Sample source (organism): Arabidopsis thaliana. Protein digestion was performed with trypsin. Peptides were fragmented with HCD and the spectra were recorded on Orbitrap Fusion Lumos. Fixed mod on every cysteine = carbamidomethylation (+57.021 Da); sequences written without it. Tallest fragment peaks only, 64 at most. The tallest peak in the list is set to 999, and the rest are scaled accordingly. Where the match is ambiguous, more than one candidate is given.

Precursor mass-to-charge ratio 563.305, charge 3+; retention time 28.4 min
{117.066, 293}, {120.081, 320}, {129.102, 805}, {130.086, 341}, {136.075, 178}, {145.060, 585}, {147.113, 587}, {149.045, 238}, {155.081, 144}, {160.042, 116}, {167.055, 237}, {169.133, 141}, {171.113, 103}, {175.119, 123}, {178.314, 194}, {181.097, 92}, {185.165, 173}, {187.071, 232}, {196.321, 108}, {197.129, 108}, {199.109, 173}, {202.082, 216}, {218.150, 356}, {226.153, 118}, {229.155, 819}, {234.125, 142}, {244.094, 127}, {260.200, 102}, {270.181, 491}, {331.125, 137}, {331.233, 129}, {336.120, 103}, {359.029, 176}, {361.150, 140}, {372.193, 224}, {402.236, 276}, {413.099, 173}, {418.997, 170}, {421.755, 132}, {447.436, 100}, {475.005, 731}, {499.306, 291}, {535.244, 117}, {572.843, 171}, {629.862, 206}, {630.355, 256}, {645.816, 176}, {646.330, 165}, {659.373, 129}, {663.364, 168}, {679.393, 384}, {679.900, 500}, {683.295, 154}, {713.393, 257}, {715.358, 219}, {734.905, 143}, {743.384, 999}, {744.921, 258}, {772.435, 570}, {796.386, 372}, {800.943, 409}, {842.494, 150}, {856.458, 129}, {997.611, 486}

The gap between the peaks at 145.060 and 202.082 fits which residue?
With a residue mass of 57.021, glycine (G) matches the gap of 57.022.

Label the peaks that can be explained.
147.11 = y(1), 402.24 = y(4), 659.37 = y(6), 997.61 = y(9), 499.31 = y(9)++, 572.84 = y(10)++, 629.86 = y(11)++, 679.39 = y(12)++, 772.44 = y(14)++, 800.94 = y(15)++, 145.06 = b(2), 202.08 = b(3), 331.13 = b(4), 129.10 = y(1)-H2O, 130.09 = y(1)-NH3, 734.91 = y(13)-H2O++, 117.07 = a(2), 244.09 = int GGE, 120.08 = imm. F, 679.90 = y(12)++ 13C

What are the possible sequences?
SGGEVNFPKLEKPTGK, 0.99

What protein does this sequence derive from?
At3g63160 (OEP6, Q9M1X3), residues 5 to 20.